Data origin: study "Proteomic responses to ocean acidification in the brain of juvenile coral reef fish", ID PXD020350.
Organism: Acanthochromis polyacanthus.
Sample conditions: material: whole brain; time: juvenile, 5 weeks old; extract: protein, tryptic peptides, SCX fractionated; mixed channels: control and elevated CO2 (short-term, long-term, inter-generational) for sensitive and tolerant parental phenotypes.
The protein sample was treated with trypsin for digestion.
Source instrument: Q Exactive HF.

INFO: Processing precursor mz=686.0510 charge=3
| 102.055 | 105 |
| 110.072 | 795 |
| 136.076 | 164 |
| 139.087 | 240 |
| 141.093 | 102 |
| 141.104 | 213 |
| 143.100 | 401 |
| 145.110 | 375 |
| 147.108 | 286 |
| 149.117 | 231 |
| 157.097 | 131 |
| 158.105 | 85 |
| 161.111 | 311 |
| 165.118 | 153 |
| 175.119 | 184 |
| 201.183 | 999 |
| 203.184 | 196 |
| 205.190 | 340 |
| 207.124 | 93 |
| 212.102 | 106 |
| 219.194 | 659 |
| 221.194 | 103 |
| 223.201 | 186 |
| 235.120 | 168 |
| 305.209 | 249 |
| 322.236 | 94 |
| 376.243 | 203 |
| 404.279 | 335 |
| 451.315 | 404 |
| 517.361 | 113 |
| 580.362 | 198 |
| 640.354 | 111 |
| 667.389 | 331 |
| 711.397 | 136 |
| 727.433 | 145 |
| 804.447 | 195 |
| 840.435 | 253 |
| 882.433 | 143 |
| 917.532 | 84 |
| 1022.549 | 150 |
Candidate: [iTRAQ8plex]-ATYAELSVLHSEK[iTRAQ8plex]
Posterior probability: 90%
Other contenders: -
Mods: an iTRAQ 8-plex tag on the N-terminus and an iTRAQ 8-plex tag on K13
Theoretical neutral mass: 2055.1462 Da
Share of listed intensity explained: 35%
Precursor neutral mass: 2055.131 Da
Residues whose order the peaks leave open: T2-Y3, L6-V8
Peak identities: Imm-E (102.055), Imm-H (110.072), Imm-Y (136.076), intact tag (305.209), b1 (376.243), y1 (451.315), y2 (580.362), b3 (640.354), y3 (667.389), b4 (711.397), y4 (804.447), b5 (840.435), y5 (917.532), b7-H2O (1022.549)